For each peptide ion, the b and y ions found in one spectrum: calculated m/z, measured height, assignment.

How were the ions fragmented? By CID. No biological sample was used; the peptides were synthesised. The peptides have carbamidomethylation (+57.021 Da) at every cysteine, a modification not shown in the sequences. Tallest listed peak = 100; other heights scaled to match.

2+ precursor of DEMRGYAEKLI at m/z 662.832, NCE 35
245.077, 11 <b(2)>
245.186, 11 <y(2)>
287.184, 1 <y(5)++>
295.124, 1 <b(5)++>
373.281, 8 <y(3)>
376.117, 1 <b(3)>
397.226, 1 <y(7)++>
412.174, 1 <b(7)++>
475.277, 23 <y(8)++>
502.324, 4 <y(4)>
532.218, 19 <b(4)>
540.743, 30 <b(9)++>
540.797, 30 <y(9)++>
573.361, 5 <y(5)>
589.240, 93 <b(5)>
605.318, 44 <y(10)++>
736.424, 2 <y(6)>
752.303, 24 <b(6)>
793.445, 4 <y(7)>
823.340, 42 <b(7)>
949.547, 4 <y(8)>
952.383, 100 <b(8)>
1080.478, 67 <b(9)>
1080.587, 67 <y(9)>
1193.562, 1 <b(10)>
1209.630, 1 <y(10)>

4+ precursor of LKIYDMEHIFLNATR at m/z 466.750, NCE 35
138.587, 1 <y(2)++>
174.106, 1 <y(3)++>
175.119, 2 <y(1)>
178.139, 1 <b(3)++>
231.127, 6 <y(4)++>
242.186, 3 <b(2)>
259.670, 1 <b(4)++>
276.167, 15 <y(2)>
287.669, 1 <y(5)++>
317.184, 6 <b(5)++>
347.204, 24 <y(3)>
355.270, 1 <b(3)>
361.203, 1 <y(6)++>
367.533, 1 <y(9)+++>
381.867, 4 <b(9)+++>
382.704, 3 <b(6)++>
411.213, 2 <y(10)+++>
417.745, 1 <y(7)++>
430.890, 8 <b(10)+++>
447.225, 4 <b(7)++>
449.556, 4 <y(11)+++>
461.247, 16 <y(4)>
468.585, 1 <b(11)+++>
486.275, 1 <y(8)++>
506.599, 1 <b(12)+++>
515.755, 6 <b(8)++>
518.334, 1 <b(4)>
530.278, 9 <b(13)+++>
541.605, 2 <y(13)+++>
550.796, 1 <y(9)++>
563.961, 1 <b(14)+++>
572.297, 12 <b(9)++>
574.331, 1 <y(5)>
584.303, 3 <y(14)+++>
616.316, 2 <y(10)++>
633.361, 4 <b(5)>
645.831, 100 <b(10)++>
702.373, 48 <b(11)++>
721.399, 1 <y(6)>
755.361, 1 <y(12)++>
759.395, 25 <b(12)++>
764.401, 1 <b(6)>
794.913, 1 <b(13)++>
875.951, 1 <y(14)++>
893.444, 1 <b(7)>
1030.503, 1 <b(8)>
1100.585, 1 <y(9)>
1143.587, 1 <b(9)>

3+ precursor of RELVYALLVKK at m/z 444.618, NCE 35
147.113, 9 <y(1)>
200.121, 1 <b(3)++>
244.184, 8 <y(4)++>
249.655, 1 <b(4)++>
275.208, 10 <y(2)>
286.151, 2 <b(2)>
300.726, 29 <y(5)++>
331.187, 7 <b(5)++>
336.244, 26 <y(6)++>
366.706, 27 <b(6)++>
374.276, 58 <y(3)>
399.235, 21 <b(3)>
417.776, 33 <y(7)++>
423.248, 13 <b(7)++>
467.310, 1 <y(8)++>
479.790, 10 <b(8)++>
487.360, 100 <y(4)>
498.303, 98 <b(4)>
523.852, 1 <y(9)++>
529.324, 2 <b(9)++>
588.374, 1 <y(10)++>
593.371, 1 <b(10)++>
600.444, 66 <y(5)>
661.367, 70 <b(5)>
671.481, 45 <y(6)>
732.404, 78 <b(6)>
834.545, 13 <y(7)>
845.488, 33 <b(7)>
933.613, 1 <y(8)>
958.572, 6 <b(8)>
1046.697, 1 <y(9)>
1057.641, 11 <b(9)>

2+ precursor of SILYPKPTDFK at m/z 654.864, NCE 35
201.123, 6 <b(2)>
294.181, 39 <y(2)>
314.207, 20 <b(3)>
368.205, 1 <y(6)++>
400.239, 1 <b(7)++>
409.208, 1 <y(3)>
416.732, 7 <y(7)++>
477.271, 5 <b(4)>
498.263, 14 <y(8)++>
508.277, 1 <b(9)++>
510.256, 1 <y(4)>
554.805, 32 <y(9)++>
574.324, 1 <b(5)>
607.309, 10 <y(5)>
611.348, 1 <y(10)++>
702.419, 6 <b(6)>
735.404, 2 <y(6)>
799.471, 1 <b(7)>
832.456, 100 <y(7)>
900.519, 1 <b(8)>
995.520, 22 <y(8)>
1015.546, 86 <b(9)>
1108.604, 13 <y(9)>
1162.614, 5 <b(10)>

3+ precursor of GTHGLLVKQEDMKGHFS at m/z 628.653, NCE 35
224.103, 1 <y(4)++>
253.118, 15 <y(2)>
288.150, 1 <y(5)++>
290.166, 3 <b(6)++>
296.135, 63 <b(3)>
353.157, 16 <b(4)>
353.671, 16 <y(6)++>
390.177, 2 <y(3)>
403.748, 3 <b(8)++>
411.184, 6 <y(7)++>
447.199, 8 <y(4)>
466.241, 13 <b(5)>
467.777, 11 <b(9)++>
475.705, 3 <y(8)++>
532.298, 22 <b(10)++>
539.735, 25 <y(9)++>
575.294, 14 <y(5)>
579.325, 26 <b(6)>
589.812, 16 <b(11)++>
603.782, 38 <y(10)++>
653.316, 15 <y(11)++>
655.332, 8 <b(12)++>
678.393, 39 <b(7)>
706.334, 21 <y(6)>
709.858, 28 <y(12)++>
719.380, 7 <b(13)++>
747.890, 3 <b(14)++>
766.401, 21 <y(13)++>
794.911, 100 <y(14)++>
806.488, 10 <b(8)>
816.420, 50 <b(15)++>
821.361, 17 <y(7)>
863.441, 21 <y(15)++>
889.954, 11 <b(16)++>
934.547, 2 <b(9)>
950.404, 10 <y(8)>
1063.589, 2 <b(10)>
1078.462, 3 <y(9)>
1178.616, 5 <b(11)>
1206.557, 2 <y(10)>
1305.626, 1 <y(11)>
1309.657, 1 <b(12)>
1418.710, 1 <y(12)>
1437.752, 1 <b(13)>